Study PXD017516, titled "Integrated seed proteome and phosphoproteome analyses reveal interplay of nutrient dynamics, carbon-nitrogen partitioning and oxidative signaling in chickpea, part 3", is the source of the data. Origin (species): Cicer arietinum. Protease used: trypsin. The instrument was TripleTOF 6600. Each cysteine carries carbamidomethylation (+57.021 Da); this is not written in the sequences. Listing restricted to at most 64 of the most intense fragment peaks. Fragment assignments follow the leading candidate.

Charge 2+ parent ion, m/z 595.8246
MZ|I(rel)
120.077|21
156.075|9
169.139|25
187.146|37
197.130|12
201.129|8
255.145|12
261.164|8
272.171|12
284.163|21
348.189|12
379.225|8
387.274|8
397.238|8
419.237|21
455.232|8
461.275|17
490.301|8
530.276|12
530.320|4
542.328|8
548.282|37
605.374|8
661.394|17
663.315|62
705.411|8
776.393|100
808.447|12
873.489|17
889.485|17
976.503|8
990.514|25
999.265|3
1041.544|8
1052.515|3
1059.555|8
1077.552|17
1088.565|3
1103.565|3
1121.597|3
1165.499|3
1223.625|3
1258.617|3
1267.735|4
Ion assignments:
- 272.171: y2
- 419.237: y3
- 548.282: y4
- 663.315: y5
- 776.393: y6
- 889.485: y7
- 990.514: y8
- 1077.552: y9
- 255.145: y2-NH3
- 530.276: y4-H2O
- 1059.555: y9-H2O
- 284.163: b3-H2O
- 397.238: b4-H2O
Putative IDs: {"LSTIIDEFPR": 0.99}
PTMs: none; Formula: C54H87N13O17; Mass error: +0.3 ppm; Intensity explained: 54%; Species: Cicer arietinum; Observed mass: 1189.635 Da; Order not fixed by the main ion series: P9-R10